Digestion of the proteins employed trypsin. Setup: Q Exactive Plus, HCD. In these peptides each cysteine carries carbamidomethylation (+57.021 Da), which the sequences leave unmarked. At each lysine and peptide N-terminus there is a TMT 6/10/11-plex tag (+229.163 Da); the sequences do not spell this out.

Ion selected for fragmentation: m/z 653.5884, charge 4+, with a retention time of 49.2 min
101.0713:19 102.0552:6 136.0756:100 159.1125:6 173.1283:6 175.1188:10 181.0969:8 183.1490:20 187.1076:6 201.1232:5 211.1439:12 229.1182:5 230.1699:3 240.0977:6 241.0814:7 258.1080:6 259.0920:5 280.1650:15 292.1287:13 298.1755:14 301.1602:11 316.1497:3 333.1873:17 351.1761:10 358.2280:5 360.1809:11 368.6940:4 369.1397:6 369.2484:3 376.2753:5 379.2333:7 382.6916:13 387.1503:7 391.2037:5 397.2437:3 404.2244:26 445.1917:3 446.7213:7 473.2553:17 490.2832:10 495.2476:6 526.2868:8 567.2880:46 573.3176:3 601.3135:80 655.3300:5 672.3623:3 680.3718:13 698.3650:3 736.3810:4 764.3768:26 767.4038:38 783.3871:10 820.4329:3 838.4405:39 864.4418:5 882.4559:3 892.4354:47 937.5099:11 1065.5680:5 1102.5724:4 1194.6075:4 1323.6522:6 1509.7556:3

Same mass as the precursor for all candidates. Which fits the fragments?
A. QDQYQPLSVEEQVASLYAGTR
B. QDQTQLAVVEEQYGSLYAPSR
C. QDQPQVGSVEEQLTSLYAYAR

Candidate A.

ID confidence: 0.99
Ions assigned: 175.1188: y(1); 333.1873: y(3); 404.2244: y(4); 567.2880: y(5); 680.3718: y(6); 767.4038: y(7); 838.4405: y(8); 937.5099: y(9); 1065.5680: y(10); 1194.6075: y(11); 1323.6522: y(12); 1509.7556: y(14); 358.2280: b(1); 473.2553: b(2); 601.3135: b(3); 764.3768: b(4); 892.4354: b(5); 1102.5724: b(7); 820.4329: y(8)-H2O; 573.3176: a(3); 736.3810: a(4); 864.4418: a(5); 159.1125: internal SV-CO; 173.1283: internal LS-CO; 183.1490: internal PL-CO; 187.1076: internal SV; 201.1232: internal LS; 211.1439: internal PL; 229.1182: internal VE; 240.0977: internal EQ-H2O; 241.0814: internal EE-H2O; 258.1080: internal EQ; 259.0920: internal EE; 280.1650: internal PLS-H2O; 292.1287: internal QY; 298.1755: internal PLS; 316.1497: internal SVE; 369.1397: internal EEQ-H2O; 387.1503: internal EEQ; 397.2437: internal PLSV; 445.1917: internal SVEE; 526.2868: internal PLSVE; 655.3300: internal PLSVEE; 101.0713: imm Q; 102.0552: imm E; 136.0756: imm Y; 230.1699: intact tag